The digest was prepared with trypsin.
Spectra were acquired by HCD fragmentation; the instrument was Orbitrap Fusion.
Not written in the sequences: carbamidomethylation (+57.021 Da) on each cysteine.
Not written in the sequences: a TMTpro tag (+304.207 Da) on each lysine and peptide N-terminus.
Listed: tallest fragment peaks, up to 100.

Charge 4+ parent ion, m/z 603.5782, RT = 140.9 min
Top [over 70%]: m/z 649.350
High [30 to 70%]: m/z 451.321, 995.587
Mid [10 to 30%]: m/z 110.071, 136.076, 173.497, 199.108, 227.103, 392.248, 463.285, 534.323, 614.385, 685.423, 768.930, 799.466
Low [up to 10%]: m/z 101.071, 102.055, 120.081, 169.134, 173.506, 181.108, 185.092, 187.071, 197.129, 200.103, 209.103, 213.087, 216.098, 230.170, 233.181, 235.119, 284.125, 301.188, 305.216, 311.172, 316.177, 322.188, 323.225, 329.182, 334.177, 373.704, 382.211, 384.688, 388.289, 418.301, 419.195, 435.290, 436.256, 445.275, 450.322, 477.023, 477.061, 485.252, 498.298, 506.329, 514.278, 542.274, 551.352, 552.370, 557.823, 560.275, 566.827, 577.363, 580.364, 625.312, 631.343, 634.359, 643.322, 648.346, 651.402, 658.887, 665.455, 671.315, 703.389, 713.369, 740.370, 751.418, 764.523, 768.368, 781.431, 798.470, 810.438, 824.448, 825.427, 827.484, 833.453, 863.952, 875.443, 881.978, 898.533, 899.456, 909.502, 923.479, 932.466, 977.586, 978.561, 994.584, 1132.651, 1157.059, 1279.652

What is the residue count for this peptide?
17 residues.

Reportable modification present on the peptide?
No reportable modification.

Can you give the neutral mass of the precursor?
It comes to 2410.284 Da, via (m/z − 1.00728) × 4.

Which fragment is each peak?
y(1) at 451.321, y(2) at 614.385, y(3) at 685.423, y(4) at 799.466, y(5) at 898.533, y(6) at 995.587, y(6)++ at 498.298, y(7) at 1132.651, y(7)++ at 566.827, y(9)++ at 658.887, y(11)++ at 768.930, y(12)++ at 833.453, y(13)++ at 881.978, b(1) at 392.248, b(2) at 463.285, b(3) at 534.323, b(4) at 649.350, b(6) at 875.443, b(7) at 932.466, b(10) at 1279.652, b(15)++ at 899.456, y(6)-NH3 at 978.561, y(12)-H2O++ at 824.448, b(2)-H2O at 445.275, b(4)-H2O at 631.343, a(2) at 435.290, a(3) at 506.329, internal PV-CO at 169.134, internal AH-CO at 181.108, internal DP-CO at 185.092, internal AD at 187.071, internal PV at 197.129, internal PE-CO at 199.108, internal AH at 209.103, internal DP at 213.087, internal PE at 227.103, internal HP at 235.119, internal ADP at 284.125, internal PVN at 311.172, internal LAH at 322.188, internal GYL at 334.177, internal PVNA at 382.211, internal YLAH at 485.252, internal PEGYL at 560.275, imm. E at 102.055, imm. H at 110.071, imm. Y at 136.076, whole tag at 305.216

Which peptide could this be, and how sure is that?
SAADPEGYLAHPVNAYK 99%

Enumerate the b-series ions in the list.
b1, b2, b3, b4, b6, b7, b10 and b15.